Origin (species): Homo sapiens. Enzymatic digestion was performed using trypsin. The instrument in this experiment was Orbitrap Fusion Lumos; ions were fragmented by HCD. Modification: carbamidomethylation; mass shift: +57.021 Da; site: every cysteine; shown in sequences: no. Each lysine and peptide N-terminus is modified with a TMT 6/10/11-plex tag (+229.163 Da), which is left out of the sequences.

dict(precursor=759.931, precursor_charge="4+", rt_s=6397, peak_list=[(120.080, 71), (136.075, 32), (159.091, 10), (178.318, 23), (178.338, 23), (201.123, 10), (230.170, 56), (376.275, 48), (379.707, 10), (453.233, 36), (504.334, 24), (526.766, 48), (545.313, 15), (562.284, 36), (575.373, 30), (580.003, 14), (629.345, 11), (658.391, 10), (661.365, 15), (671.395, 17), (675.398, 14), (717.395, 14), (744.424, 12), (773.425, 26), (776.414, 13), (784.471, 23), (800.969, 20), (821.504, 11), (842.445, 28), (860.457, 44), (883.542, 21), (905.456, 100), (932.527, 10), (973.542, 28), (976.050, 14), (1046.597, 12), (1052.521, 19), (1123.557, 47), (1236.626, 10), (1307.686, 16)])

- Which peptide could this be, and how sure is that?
  SLDLDSIIAEVKAQYEDIAQK, 99%

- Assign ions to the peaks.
  immonium Y 136.075
cleaved tag 230.170
y1 376.275
y2 504.334
b3 545.313
y3 575.373
b5 773.425
b6-H2O 842.445
b6 860.457
y6 932.527
b7 973.542
y13^2 976.050

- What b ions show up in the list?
  b3, b5, b6 and b7.

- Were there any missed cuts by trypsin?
  1 altogether: after K12.

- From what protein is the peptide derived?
  Keratin, type II cytoskeletal 1 (KRT1, P04264), residues 344 to 364.

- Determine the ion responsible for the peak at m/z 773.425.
  m/z: 773.425 | Ion: b5 | Description: the first 5 residues (SLDLD), charge 1+